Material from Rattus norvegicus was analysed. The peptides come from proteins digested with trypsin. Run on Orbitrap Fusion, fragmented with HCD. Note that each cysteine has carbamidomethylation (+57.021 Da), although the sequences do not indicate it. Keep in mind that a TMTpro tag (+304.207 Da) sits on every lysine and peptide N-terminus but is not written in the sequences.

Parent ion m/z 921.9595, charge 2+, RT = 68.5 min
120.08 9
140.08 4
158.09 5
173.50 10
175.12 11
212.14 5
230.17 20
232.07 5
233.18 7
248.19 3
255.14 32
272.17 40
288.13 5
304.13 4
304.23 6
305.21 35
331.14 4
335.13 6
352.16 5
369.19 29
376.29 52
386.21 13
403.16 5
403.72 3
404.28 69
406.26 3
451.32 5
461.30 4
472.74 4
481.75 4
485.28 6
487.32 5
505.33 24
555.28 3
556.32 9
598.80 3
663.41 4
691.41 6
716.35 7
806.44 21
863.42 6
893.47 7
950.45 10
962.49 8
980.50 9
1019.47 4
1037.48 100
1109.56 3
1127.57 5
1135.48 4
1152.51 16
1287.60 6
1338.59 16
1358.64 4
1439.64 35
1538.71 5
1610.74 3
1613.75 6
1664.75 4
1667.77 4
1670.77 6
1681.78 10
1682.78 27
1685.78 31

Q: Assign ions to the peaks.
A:
y9+ 1037.48
b1+ 404.28
a1+ 376.29
y2+ 272.17
y12+ 1439.64
tag ion 305.21
y2-NH3+ 255.14
y3-NH3+ 369.19
b2+ 505.33
b4+ 806.44
y11+ 1338.59
y10+ 1152.51
y3+ 386.21
y1+ 175.12
y8+ 950.45
imm(F) 120.08
y5+ 556.32
b6+ 980.50
b6-H2O+ 962.49
y6+ 716.35
b5+ 893.47
b3+ 691.41
y4+ 485.28
b8+ 1287.60
y7+ 863.42
internal TW 288.13
b7+ 1127.57
y1-NH3+ 158.09
internal CA 232.07
b2-H2O+ 487.32
internal TWD 403.16
y10-NH3+ 1135.48
y9-H2O+ 1019.47
b9+ 1358.64
a3+ 663.41
internal CAV 331.14
b7-H2O+ 1109.56

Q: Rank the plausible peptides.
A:
* VTWDSSFCAVNPR (99%)

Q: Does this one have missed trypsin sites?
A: No site was missed.